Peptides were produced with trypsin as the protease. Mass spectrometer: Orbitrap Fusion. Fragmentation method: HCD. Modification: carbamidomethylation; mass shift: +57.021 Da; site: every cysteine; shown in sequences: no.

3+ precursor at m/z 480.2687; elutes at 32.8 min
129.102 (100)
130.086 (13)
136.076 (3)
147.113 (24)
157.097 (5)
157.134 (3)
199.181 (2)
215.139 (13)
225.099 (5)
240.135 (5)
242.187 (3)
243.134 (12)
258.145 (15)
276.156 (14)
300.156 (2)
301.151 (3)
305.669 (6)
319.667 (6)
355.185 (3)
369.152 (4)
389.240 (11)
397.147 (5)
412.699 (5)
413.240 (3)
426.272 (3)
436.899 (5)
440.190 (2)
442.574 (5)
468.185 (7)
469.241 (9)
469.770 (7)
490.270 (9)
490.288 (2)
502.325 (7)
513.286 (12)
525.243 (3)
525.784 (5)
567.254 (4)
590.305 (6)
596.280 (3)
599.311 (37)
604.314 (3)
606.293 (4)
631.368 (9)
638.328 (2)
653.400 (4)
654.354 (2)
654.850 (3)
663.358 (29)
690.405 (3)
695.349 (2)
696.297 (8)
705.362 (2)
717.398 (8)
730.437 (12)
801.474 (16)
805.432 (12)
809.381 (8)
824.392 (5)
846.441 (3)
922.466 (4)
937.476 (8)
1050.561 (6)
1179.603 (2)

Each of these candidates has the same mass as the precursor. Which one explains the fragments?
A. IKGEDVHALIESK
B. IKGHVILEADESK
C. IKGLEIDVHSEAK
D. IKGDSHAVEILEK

D, namely IKGDSHAVEILEK.

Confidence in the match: high, 99%
What each peak is:
129.102 → y1-H2O
130.086 → y1-NH3
147.113 → y1
215.139 → int. EI-CO
225.099 → int. SH
242.187 → b2
243.134 → int. EI
258.145 → y2-H2O
276.156 → y2
300.156 → int. AVE
301.151 → int. KGD
319.667 → b6++
355.185 → b7++
389.240 → y3
397.147 → int. GDSH
413.240 → int. AVEI
442.574 → y12+++
469.241 → b9++
469.770 → y8++
502.325 → y4
513.286 → y9++
525.784 → b10++
590.305 → y11-H2O++
599.311 → y11++
631.368 → y5
638.328 → b6
654.354 → y12-H2O++
654.850 → y12-NH3++
663.358 → y12++
730.437 → y6
801.474 → y7
937.476 → b9
1050.561 → b10
1179.603 → y11-H2O